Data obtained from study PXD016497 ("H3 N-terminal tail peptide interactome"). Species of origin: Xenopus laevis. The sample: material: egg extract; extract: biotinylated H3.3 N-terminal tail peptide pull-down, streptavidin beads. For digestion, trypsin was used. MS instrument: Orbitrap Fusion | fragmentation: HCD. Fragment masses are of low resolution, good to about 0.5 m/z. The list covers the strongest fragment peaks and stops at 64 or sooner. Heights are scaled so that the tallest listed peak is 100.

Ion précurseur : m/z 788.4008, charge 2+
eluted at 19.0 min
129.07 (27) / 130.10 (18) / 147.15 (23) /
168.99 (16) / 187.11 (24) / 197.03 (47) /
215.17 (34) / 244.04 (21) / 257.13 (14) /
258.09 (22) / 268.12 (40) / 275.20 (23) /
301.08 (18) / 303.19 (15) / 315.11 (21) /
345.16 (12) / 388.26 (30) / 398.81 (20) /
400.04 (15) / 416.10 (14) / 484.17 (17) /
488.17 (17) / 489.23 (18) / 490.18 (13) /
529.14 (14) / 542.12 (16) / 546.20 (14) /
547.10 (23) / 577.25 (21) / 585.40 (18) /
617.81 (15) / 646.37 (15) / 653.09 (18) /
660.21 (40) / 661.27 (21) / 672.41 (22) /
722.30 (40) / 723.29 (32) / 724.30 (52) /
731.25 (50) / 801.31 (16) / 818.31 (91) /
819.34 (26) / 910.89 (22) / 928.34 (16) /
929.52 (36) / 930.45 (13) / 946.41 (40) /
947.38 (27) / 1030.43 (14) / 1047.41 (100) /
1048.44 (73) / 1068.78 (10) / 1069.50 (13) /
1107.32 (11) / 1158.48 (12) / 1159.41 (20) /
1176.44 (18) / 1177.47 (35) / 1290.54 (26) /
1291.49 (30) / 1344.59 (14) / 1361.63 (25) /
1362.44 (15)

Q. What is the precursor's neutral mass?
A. 1574.787 Da, calculated as (m/z − 1.00728) × 2.

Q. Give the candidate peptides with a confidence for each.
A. LTANETQSAGNTLQK (firm)

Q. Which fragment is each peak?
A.
| m/z | ion |
|---|---|
| 129.07 | y_1-H2O |
| 147.15 | y_1 |
| 187.11 | a_2 |
| 197.03 | b_2-H2O |
| 215.17 | b_2 |
| 257.13 | y_2-H2O |
| 258.09 | a_3 or y_2-NH3 |
| 268.12 | b_3-H2O |
| 275.20 | y_2 |
| 388.26 | y_3 |
| 489.23 | y_4 |
| 529.14 | b_5 |
| 660.21 | y_6 |
| 661.27 | y_6 13C |
| 731.25 | y_7 |
| 801.31 | y_8-NH3 |
| 818.31 | y_8 |
| 819.34 | y_8 13C |
| 928.34 | y_9-H2O |
| 946.41 | y_9 |
| 947.38 | y_9 13C |
| 1030.43 | y_10-NH3 |
| 1047.41 | y_10 |
| 1048.44 | y_10 13C |
| 1069.50 | b_11-H2O |
| 1158.48 | y_11-H2O |
| 1159.41 | y_11-NH3 |
| 1176.44 | y_11 |
| 1290.54 | y_12 |
| 1344.59 | y_13-NH3 |
| 1361.63 | y_13 |
| 1362.44 | y_13 13C |

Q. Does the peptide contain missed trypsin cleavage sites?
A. Missed sites: 0.

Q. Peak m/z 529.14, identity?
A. The peak at m/z 529.14 is b_5: the first 5 residues (LTANE), charge 1+.

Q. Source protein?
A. non-specific serine/threonine protein kinase (map4k4.S, A0A8J0UL41), residues 974 to 988 (not unique: other genes encoding it, 1).